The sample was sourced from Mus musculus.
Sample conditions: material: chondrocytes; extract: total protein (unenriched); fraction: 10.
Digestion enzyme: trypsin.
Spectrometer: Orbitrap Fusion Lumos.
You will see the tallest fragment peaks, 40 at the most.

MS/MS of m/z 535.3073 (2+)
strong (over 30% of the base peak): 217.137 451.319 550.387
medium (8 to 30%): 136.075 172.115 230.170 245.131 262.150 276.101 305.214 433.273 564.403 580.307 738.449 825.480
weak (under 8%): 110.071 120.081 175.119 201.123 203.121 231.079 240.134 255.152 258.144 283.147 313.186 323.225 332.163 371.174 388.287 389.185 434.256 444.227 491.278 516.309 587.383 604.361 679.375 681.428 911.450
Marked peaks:
451.319  y1 +K(tmtpro)
550.387  y2 +V
681.428  y3 +M
738.449  y4 +G
825.480  y5 +S
245.131  b2 +ML
332.163  b3 +S
389.185  b4 +G
371.174  b4-H2O
217.137  a2
201.123  LS internal
240.134  LSG-H2O internal
258.144  LSG internal
276.101  SGM internal
305.214  tag ion
Likeliest peptide: MLSGMVK(tmtpro) (prob. 98%)
Calculated mass: 1068.5996 Da | Precursor error: +0.4 ppm | Bonds covered: 5 of 6 | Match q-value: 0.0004 | Source protein: Lysine--tRNA ligase (Kars1, Q99MN1) | Position in protein: 355-361 | Taxon: Mus musculus | Neutral mass: 1068.600 Da | Residues whose order the peaks leave open: M1-L2